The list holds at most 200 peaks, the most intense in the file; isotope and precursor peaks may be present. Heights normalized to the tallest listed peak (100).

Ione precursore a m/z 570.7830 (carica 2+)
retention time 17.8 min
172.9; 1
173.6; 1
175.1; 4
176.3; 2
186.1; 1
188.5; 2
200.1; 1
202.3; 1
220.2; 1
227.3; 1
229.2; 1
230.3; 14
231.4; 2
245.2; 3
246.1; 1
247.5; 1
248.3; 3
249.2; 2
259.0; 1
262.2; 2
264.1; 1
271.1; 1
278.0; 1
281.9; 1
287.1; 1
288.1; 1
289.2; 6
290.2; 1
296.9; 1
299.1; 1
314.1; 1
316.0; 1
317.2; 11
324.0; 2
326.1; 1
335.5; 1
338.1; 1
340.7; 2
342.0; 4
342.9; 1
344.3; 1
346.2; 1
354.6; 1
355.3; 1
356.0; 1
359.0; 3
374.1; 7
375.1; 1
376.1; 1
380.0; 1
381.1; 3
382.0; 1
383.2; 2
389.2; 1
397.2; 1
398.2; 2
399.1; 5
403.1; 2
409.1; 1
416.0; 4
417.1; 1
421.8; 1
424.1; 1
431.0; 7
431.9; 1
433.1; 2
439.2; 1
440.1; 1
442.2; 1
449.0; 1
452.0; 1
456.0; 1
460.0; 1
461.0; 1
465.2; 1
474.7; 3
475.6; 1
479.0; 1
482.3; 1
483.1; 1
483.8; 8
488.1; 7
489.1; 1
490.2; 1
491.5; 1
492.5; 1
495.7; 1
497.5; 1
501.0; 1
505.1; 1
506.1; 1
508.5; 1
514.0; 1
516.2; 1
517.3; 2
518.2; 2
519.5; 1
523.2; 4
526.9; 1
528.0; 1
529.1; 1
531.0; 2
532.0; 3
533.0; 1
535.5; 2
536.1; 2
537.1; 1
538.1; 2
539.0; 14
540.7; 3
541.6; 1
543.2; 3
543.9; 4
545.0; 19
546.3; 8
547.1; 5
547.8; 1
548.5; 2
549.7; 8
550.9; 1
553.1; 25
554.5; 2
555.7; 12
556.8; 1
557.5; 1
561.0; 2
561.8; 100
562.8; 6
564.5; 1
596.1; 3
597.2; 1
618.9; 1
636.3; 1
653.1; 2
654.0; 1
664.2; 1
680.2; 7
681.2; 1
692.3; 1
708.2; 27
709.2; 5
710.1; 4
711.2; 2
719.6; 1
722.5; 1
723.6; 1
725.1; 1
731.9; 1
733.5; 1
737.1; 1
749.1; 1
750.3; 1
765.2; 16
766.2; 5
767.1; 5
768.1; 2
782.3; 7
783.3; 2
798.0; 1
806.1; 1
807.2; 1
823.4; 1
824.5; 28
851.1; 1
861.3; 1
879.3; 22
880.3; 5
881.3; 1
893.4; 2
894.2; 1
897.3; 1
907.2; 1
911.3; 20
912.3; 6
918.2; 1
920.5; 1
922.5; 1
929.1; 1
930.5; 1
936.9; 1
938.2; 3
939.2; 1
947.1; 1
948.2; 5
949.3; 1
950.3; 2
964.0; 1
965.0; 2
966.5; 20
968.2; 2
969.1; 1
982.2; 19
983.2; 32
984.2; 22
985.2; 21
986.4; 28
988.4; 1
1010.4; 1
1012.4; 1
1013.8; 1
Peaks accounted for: 175.1 y1, 289.2 a1, 317.2 b1, 359.0 y3-NH3, 374.1 b2, 375.1 b2 13C, 416.0 y4-NH3, 417.1 y4-NH3 13C, 431.0 b3, 431.9 b3 13C, 433.1 y4, 488.1 b4, 489.1 b4 13C, 545.0 b5, 561.8 precursor-H2O^2, 596.1 y5, 597.2 y5 13C, 653.1 y6, 654.0 y6 13C, 708.2 b6, 709.2 b6 13C, 765.2 b7, 766.2 b7 13C, 767.1 y8, 768.1 y8 13C, 824.5 y9, 879.3 b8, 880.3 b8 13C, 948.2 b9-H2O, 949.3 b9-H2O 13C, 966.5 b9
Likeliest peptide: (+229.16)-SGGGGYGNSR (high)
Modified residues: a TMT 6/10/11-plex tag on the N-terminus | Elemental formula: C43[13C]4H74N15[15N]O17 | Calculated monoisotopic mass: 1139.5522 Da | Bonds covered: 9 of 9 | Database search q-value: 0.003 | From protein: ATP-dependent RNA helicase DDX3Y (DDX3Y, O15523) | Position in protein: 621-630 | Organism: Homo sapiens | Observed mass: 1139.551 Da | Order not fixed by the main ion series: none

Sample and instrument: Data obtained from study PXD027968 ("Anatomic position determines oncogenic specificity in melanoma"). Derived from Homo sapiens. Sample conditions: strain: WM3918; material: melanoma cells; genotype: CRKL overexpression; extract: anti-V5 immunoprecipitation; multiplexed groups: V5-tagged CRKL bait (6 replicates) and untagged CRKL control (5 replicates). Digestion protease: trypsin. The instrument was Orbitrap Fusion Lumos, and the fragmentation method was CID. Fragment tolerance: 0.5 m/z.